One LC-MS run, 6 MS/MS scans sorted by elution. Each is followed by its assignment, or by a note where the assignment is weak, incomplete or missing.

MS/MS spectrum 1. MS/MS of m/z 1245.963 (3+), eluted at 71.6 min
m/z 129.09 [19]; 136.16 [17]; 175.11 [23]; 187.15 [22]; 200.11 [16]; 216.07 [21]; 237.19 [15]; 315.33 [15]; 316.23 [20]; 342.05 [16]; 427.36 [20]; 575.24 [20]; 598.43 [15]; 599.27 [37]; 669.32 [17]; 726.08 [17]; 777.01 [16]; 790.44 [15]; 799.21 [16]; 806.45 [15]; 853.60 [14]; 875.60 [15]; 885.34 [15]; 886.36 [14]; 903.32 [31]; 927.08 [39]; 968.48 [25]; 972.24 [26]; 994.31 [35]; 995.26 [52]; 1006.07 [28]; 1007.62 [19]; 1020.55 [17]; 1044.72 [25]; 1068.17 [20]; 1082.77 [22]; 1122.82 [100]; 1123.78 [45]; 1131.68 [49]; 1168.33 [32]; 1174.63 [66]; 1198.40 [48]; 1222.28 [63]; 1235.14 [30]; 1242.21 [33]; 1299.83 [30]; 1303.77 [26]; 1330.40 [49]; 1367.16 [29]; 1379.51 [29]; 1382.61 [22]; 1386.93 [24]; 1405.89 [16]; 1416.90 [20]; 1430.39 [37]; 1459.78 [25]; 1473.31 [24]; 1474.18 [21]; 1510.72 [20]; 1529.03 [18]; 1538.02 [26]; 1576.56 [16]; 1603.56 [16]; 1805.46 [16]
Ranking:
- SQPAFMQSSLSQPSVVLSGTAIHN[+0.9840]FPAVQHQELAK, 45%
- SQPAFMQSSLSQ[+0.9840]PSVVLSGTAIHNFPAVQHQELAK, 10%
- SQPAFMQSSLSQPSVVLSGTAIHNFPAVQHQ[+0.9840]ELAK, 10%
The peaks do not settle the modification site.
Annotation, taking the likeliest candidate:
m/z 129.09 [19] [y1-H2O]; 136.16 [17] [none]; 175.11 [23] [none]; 187.15 [22] [none]; 200.11 [16] [y2-H2O]; 216.07 [21] [b2]; 237.19 [15] [none]; 315.33 [15] [none]; 316.23 [20] [none]; 342.05 [16] [none]; 427.36 [20] [y7 2+]; 575.24 [20] [none]; 598.43 [15] [none]; 599.27 [37] [none]; 669.32 [17] [none]; 726.08 [17] [none]; 777.01 [16] [none]; 790.44 [15] [b7]; 799.21 [16] [none]; 806.45 [15] [none]; 853.60 [14] [y7]; 875.60 [15] [none]; 885.34 [15] [none]; 886.36 [14] [none]; 903.32 [31] [y16 2+]; 927.08 [39] [none]; 968.48 [25] [none]; 972.24 [26] [none]; 994.31 [35] [none]; 995.26 [52] [none]; 1006.07 [28] [none]; 1007.62 [19] [none]; 1020.55 [17] [none]; 1044.72 [25] [none]; 1068.17 [20] [none]; 1082.77 [22] [none]; 1122.82 [100] [none]; 1123.78 [45] [none]; 1131.68 [49] [none]; 1168.33 [32] [none]; 1174.63 [66] [none]; 1198.40 [48] [none]; 1222.28 [63] [none]; 1235.14 [30] [b24 2+]; 1242.21 [33] [none]; 1299.83 [30] [b25-H2O 2+]; 1303.77 [26] [none]; 1330.40 [49] [y25 2+]; 1367.16 [29] [none]; 1379.51 [29] [none]; 1382.61 [22] [y12]; 1386.93 [24] [y26 2+]; 1405.89 [16] [none]; 1416.90 [20] [none]; 1430.39 [37] [y27 2+]; 1459.78 [25] [b14-NH3]; 1473.31 [24] [none]; 1474.18 [21] [none]; 1510.72 [20] [none]; 1529.03 [18] [y29-H2O 2+]; 1538.02 [26] [y29 2+]; 1576.56 [16] [none]; 1603.56 [16] [y30 2+]; 1805.46 [16] [none]

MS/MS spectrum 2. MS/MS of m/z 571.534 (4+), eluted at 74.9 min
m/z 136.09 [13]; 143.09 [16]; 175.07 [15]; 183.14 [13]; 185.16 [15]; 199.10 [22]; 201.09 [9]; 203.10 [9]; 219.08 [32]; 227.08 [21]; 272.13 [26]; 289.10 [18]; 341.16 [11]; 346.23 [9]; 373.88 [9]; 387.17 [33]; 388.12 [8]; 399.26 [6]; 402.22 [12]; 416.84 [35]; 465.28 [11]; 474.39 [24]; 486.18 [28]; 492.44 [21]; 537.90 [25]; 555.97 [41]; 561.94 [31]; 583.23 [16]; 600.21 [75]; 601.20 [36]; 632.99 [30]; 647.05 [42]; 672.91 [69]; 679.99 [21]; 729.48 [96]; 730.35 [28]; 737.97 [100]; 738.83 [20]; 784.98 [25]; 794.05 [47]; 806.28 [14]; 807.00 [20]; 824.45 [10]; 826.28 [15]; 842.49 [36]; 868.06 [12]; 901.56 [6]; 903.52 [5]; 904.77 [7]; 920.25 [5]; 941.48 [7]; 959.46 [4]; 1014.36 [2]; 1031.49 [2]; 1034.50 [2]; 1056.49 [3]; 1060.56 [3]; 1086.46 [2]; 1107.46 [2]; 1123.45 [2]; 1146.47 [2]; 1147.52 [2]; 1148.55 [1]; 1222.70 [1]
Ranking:
- RN[+0.9840]DVNPEITDRFEFFIGGR, 95%
Molecular formula: C101H151N29O32
Annotation:
m/z 136.09 [13] [none]; 143.09 [16] [none]; 175.07 [15] [y1]; 183.14 [13] [none]; 185.16 [15] [none]; 199.10 [22] [none]; 201.09 [9] [none]; 203.10 [9] [none]; 219.08 [32] [none]; 227.08 [21] [none]; 272.13 [26] [b2]; 289.10 [18] [y3]; 341.16 [11] [none]; 346.23 [9] [none]; 373.88 [9] [none]; 387.17 [33] [b3]; 388.12 [8] [b3 iso1]; 399.26 [6] [none]; 402.22 [12] [y4]; 416.84 [35] [none]; 465.28 [11] [none]; 474.39 [24] [none]; 486.18 [28] [b4]; 492.44 [21] [none]; 537.90 [25] [none]; 555.97 [41] [none]; 561.94 [31] [y14 3+]; 583.23 [16] [b5-NH3]; 600.21 [75] [b5]; 601.20 [36] [b5 iso1]; 632.99 [30] [y16 3+]; 647.05 [42] [none]; 672.91 [69] [y11 2+]; 679.99 [21] [none]; 729.48 [96] [y12 2+]; 730.35 [28] [none]; 737.97 [100] [none]; 738.83 [20] [none]; 784.98 [25] [y13-H2O 2+]; 794.05 [47] [y13 2+]; 806.28 [14] [none]; 807.00 [20] [none]; 824.45 [10] [none]; 826.28 [15] [b7]; 842.49 [36] [y14 2+]; 868.06 [12] [b14 2+]; 901.56 [6] [none]; 903.52 [5] [none]; 904.77 [7] [none]; 920.25 [5] [none]; 941.48 [7] [b15 2+]; 959.46 [4] [none]; 1014.36 [2] [none]; 1031.49 [2] [none]; 1034.50 [2] [none]; 1056.49 [3] [none]; 1060.56 [3] [none]; 1086.46 [2] [none]; 1107.46 [2] [none]; 1123.45 [2] [none]; 1146.47 [2] [none]; 1147.52 [2] [none]; 1148.55 [1] [none]; 1222.70 [1] [none]

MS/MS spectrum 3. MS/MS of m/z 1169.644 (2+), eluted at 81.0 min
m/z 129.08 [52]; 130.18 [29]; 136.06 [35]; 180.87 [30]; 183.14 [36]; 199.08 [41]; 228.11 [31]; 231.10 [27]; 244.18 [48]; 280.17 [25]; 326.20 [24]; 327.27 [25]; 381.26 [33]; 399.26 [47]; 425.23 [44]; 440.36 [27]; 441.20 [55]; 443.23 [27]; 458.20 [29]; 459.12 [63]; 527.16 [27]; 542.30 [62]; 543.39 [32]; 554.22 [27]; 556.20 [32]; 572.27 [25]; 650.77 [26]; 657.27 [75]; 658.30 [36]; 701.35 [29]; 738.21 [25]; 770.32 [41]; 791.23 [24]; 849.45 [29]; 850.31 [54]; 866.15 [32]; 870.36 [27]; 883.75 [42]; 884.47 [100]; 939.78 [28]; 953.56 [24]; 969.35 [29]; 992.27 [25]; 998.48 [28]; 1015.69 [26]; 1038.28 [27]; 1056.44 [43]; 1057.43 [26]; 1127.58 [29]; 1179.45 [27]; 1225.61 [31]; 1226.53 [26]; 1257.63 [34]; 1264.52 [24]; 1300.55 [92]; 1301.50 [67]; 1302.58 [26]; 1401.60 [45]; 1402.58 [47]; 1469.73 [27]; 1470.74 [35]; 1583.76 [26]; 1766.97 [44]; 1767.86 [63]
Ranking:
- IDITEPSIEETVQIIN[+0.9840]GLKPK, 95%
Molecular formula: C104H176N24O36
Annotation:
m/z 129.08 [52] [y1-H2O]; 130.18 [29] [none]; 136.06 [35] [none]; 180.87 [30] [none]; 183.14 [36] [none]; 199.08 [41] [none]; 228.11 [31] [none]; 231.10 [27] [none]; 244.18 [48] [y2]; 280.17 [25] [none]; 326.20 [24] [none]; 327.27 [25] [none]; 381.26 [33] [none]; 399.26 [47] [none]; 425.23 [44] [b4-H2O]; 440.36 [27] [none]; 441.20 [55] [none]; 443.23 [27] [b4]; 458.20 [29] [none]; 459.12 [63] [none]; 527.16 [27] [none]; 542.30 [62] [y5]; 543.39 [32] [none]; 554.22 [27] [b5-H2O]; 556.20 [32] [y10 2+]; 572.27 [25] [b5]; 650.77 [26] [none]; 657.27 [75] [y6]; 658.30 [36] [y6 iso1]; 701.35 [29] [none]; 738.21 [25] [b7-H2O]; 770.32 [41] [y7]; 791.23 [24] [none]; 849.45 [29] [none]; 850.31 [54] [none]; 866.15 [32] [none]; 870.36 [27] [none]; 883.75 [42] [none]; 884.47 [100] [y16 2+]; 939.78 [28] [none]; 953.56 [24] [none]; 969.35 [29] [none]; 992.27 [25] [none]; 998.48 [28] [b9]; 1015.69 [26] [none]; 1038.28 [27] [none]; 1056.44 [43] [none]; 1057.43 [26] [none]; 1127.58 [29] [b10]; 1179.45 [27] [none]; 1225.61 [31] [none]; 1226.53 [26] [none]; 1257.63 [34] [none]; 1264.52 [24] [none]; 1300.55 [92] [none]; 1301.50 [67] [none]; 1302.58 [26] [none]; 1401.60 [45] [none]; 1402.58 [47] [none]; 1469.73 [27] [y13]; 1470.74 [35] [none]; 1583.76 [26] [none]; 1766.97 [44] [y16]; 1767.86 [63] [none]

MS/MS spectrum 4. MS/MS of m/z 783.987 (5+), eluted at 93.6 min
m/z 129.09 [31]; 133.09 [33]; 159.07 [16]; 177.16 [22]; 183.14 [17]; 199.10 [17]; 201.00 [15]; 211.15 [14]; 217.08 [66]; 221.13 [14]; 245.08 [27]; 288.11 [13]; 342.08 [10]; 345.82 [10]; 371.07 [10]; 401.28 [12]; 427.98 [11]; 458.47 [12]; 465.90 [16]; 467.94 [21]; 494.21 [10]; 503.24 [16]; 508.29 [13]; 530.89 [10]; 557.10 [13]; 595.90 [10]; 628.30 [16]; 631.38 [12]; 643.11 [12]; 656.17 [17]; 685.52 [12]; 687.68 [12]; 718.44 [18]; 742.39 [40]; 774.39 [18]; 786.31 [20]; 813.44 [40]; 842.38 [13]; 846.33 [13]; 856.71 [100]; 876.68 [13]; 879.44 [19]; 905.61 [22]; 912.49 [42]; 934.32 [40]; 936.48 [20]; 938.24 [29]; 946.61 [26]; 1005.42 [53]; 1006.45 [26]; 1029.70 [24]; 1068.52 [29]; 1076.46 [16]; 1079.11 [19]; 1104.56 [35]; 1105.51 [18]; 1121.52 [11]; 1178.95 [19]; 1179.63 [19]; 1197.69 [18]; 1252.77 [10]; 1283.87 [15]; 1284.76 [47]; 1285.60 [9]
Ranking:
- VREFSVTDAVPFPISLVWNHDSEETEGVHEVFSR via the M+1 peak, 90%
Molecular formula: C176H260N46O56
Protein match: Heat shock protein 105 kDa (Hsph1, Q61699)
Annotation:
m/z 129.09 [31] [b2 2+]; 133.09 [33] [none]; 159.07 [16] [imm W]; 177.16 [22] [none]; 183.14 [17] [none]; 199.10 [17] [none]; 201.00 [15] [none]; 211.15 [14] [none]; 217.08 [66] [none]; 221.13 [14] [none]; 245.08 [27] [y2-NH3]; 288.11 [13] [none]; 342.08 [10] [none]; 345.82 [10] [none]; 371.07 [10] [none]; 401.28 [12] [none]; 427.98 [11] [none]; 458.47 [12] [none]; 465.90 [16] [y8 2+]; 467.94 [21] [b8 2+]; 494.21 [10] [none]; 503.24 [16] [b9 2+]; 508.29 [13] [y4]; 530.89 [10] [none]; 557.10 [13] [none]; 595.90 [10] [none]; 628.30 [16] [none]; 631.38 [12] [none]; 643.11 [12] [none]; 656.17 [17] [none]; 685.52 [12] [none]; 687.68 [12] [none]; 718.44 [18] [b6]; 742.39 [40] [none]; 774.39 [18] [y6]; 786.31 [20] [none]; 813.44 [40] [none]; 842.38 [13] [none]; 846.33 [13] [none]; 856.71 [100] [y22 3+]; 876.68 [13] [none]; 879.44 [19] [y15 2+]; 905.61 [22] [y23 3+]; 912.49 [42] [none]; 934.32 [40] [b8]; 936.48 [20] [y16 2+]; 938.24 [29] [none]; 946.61 [26] [none]; 1005.42 [53] [b9]; 1006.45 [26] [b9 iso1]; 1029.70 [24] [y17 2+]; 1068.52 [29] [none]; 1076.46 [16] [none]; 1079.11 [19] [y18 2+]; 1104.56 [35] [b10]; 1105.51 [18] [b10 iso1]; 1121.52 [11] [none]; 1178.95 [19] [y20 2+]; 1179.63 [19] [none]; 1197.69 [18] [none]; 1252.77 [10] [none]; 1283.87 [15] [none]; 1284.76 [47] [none]; 1285.60 [9] [none]

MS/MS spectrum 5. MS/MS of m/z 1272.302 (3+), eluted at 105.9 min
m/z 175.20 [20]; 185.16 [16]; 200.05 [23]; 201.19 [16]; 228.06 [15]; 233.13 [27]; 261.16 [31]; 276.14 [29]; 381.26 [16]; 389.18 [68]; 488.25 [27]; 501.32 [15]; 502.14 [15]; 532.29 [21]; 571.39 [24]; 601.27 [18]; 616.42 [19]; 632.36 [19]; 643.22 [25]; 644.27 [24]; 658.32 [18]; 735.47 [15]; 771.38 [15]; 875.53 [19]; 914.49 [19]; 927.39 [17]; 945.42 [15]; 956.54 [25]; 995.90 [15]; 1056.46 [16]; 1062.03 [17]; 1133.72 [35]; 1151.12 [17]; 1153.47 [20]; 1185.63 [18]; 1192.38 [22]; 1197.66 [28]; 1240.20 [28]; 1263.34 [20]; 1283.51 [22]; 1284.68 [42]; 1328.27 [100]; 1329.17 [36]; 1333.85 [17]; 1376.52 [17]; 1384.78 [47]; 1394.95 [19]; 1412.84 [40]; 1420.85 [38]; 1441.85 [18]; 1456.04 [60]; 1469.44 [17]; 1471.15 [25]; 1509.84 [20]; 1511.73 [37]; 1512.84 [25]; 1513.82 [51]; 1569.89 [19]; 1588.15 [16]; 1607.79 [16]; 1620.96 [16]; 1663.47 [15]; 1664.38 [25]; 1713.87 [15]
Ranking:
- LFQVSTLDAALSGNLSGVEGFTTQEDQEMLSRIEK via the M+1 peak, 70%
- LFQVSTLDAALSGNLSGVEGFTTQ[+0.9840]EDQEMLSRIEK, 10%
- LFQVSTLDAALSGN[+0.9840]LSGVEGFTTQEDQEMLSRIEK, 5%
Protein match: DNA replication licensing factor MCM5 (Mcm5, P49718)
Annotation, taking the likeliest candidate:
m/z 175.20 [20] [none]; 185.16 [16] [none]; 200.05 [23] [none]; 201.19 [16] [none]; 228.06 [15] [none]; 233.13 [27] [a2]; 261.16 [31] [b2]; 276.14 [29] [y2]; 381.26 [16] [none]; 389.18 [68] [y3 or b3]; 488.25 [27] [b4]; 501.32 [15] [none]; 502.14 [15] [none]; 532.29 [21] [none]; 571.39 [24] [none]; 601.27 [18] [none]; 616.42 [19] [none]; 632.36 [19] [y5]; 643.22 [25] [none]; 644.27 [24] [none]; 658.32 [18] [b6-H2O]; 735.47 [15] [none]; 771.38 [15] [b7-H2O]; 875.53 [19] [none]; 914.49 [19] [none]; 927.39 [17] [none]; 945.42 [15] [none]; 956.54 [25] [y16 2+]; 995.90 [15] [none]; 1056.46 [16] [none]; 1062.03 [17] [none]; 1133.72 [35] [y9]; 1151.12 [17] [none]; 1153.47 [20] [none]; 1185.63 [18] [none]; 1192.38 [22] [none]; 1197.66 [28] [none]; 1240.20 [28] [none]; 1263.34 [20] [none]; 1283.51 [22] [b25 2+]; 1284.68 [42] [y23 2+]; 1328.27 [100] [y24 2+]; 1329.17 [36] [none]; 1333.85 [17] [none]; 1376.52 [17] [none]; 1384.78 [47] [y25 2+]; 1394.95 [19] [none]; 1412.84 [40] [none]; 1420.85 [38] [none]; 1441.85 [18] [none]; 1456.04 [60] [y27 2+]; 1469.44 [17] [none]; 1471.15 [25] [none]; 1509.84 [20] [none]; 1511.73 [37] [none]; 1512.84 [25] [none]; 1513.82 [51] [none]; 1569.89 [19] [y29 2+]; 1588.15 [16] [none]; 1607.79 [16] [none]; 1620.96 [16] [none]; 1663.47 [15] [none]; 1664.38 [25] [none]; 1713.87 [15] [none]

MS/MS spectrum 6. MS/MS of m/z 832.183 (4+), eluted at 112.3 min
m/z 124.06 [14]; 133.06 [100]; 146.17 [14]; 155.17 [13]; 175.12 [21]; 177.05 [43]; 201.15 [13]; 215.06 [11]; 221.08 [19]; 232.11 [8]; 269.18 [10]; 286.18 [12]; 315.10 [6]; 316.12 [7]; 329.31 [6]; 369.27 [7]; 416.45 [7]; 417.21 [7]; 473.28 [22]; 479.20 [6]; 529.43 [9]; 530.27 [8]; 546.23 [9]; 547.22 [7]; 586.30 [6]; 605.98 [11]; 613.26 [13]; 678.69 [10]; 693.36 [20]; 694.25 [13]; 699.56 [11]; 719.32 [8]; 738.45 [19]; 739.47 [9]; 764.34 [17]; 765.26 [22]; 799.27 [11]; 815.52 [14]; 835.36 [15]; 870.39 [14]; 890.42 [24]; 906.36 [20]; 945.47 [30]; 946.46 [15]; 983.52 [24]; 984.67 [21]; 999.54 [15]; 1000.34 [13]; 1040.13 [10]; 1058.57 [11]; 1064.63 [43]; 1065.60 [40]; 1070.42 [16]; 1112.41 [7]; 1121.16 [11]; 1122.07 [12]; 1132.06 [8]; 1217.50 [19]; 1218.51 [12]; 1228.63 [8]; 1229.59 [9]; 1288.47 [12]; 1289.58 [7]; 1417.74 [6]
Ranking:
- AVNRFMLLLSTLYSLDAQAFAEATESLHGR via the M+1 peak, 98%
Molecular formula: C148H234N40O45S
Annotation:
m/z 124.06 [14] [none]; 133.06 [100] [none]; 146.17 [14] [none]; 155.17 [13] [none]; 175.12 [21] [y1]; 177.05 [43] [none]; 201.15 [13] [none]; 215.06 [11] [y2-NH3]; 221.08 [19] [b4 2+]; 232.11 [8] [y2]; 269.18 [10] [none]; 286.18 [12] [none]; 315.10 [6] [none]; 316.12 [7] [none]; 329.31 [6] [none]; 369.27 [7] [y3]; 416.45 [7] [none]; 417.21 [7] [none]; 473.28 [22] [b8 2+]; 479.20 [6] [none]; 529.43 [9] [none]; 530.27 [8] [none]; 546.23 [9] [none]; 547.22 [7] [none]; 586.30 [6] [none]; 605.98 [11] [none]; 613.26 [13] [none]; 678.69 [10] [none]; 693.36 [20] [none]; 694.25 [13] [none]; 699.56 [11] [none]; 719.32 [8] [b6]; 738.45 [19] [none]; 739.47 [9] [none]; 764.34 [17] [none]; 765.26 [22] [none]; 799.27 [11] [y7]; 815.52 [14] [none]; 835.36 [15] [none]; 870.39 [14] [y8]; 890.42 [24] [none]; 906.36 [20] [none]; 945.47 [30] [b8]; 946.46 [15] [b8 iso1]; 983.52 [24] [y18 2+]; 984.67 [21] [none]; 999.54 [15] [y9]; 1000.34 [13] [none]; 1040.13 [10] [y19 2+]; 1058.57 [11] [b9]; 1064.63 [43] [none]; 1065.60 [40] [none]; 1070.42 [16] [y10]; 1112.41 [7] [none]; 1121.16 [11] [none]; 1122.07 [12] [none]; 1132.06 [8] [none]; 1217.50 [19] [y11]; 1218.51 [12] [y11 iso1]; 1228.63 [8] [b11-H2O or b22 2+]; 1229.59 [9] [b11-NH3]; 1288.47 [12] [y12]; 1289.58 [7] [y12 iso1]; 1417.74 [6] [none]

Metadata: The protease here was trypsin. Precursors were fragmented using HCD; instrument: Orbitrap Fusion. Expect fragment mass errors of up to 0.5 m/z.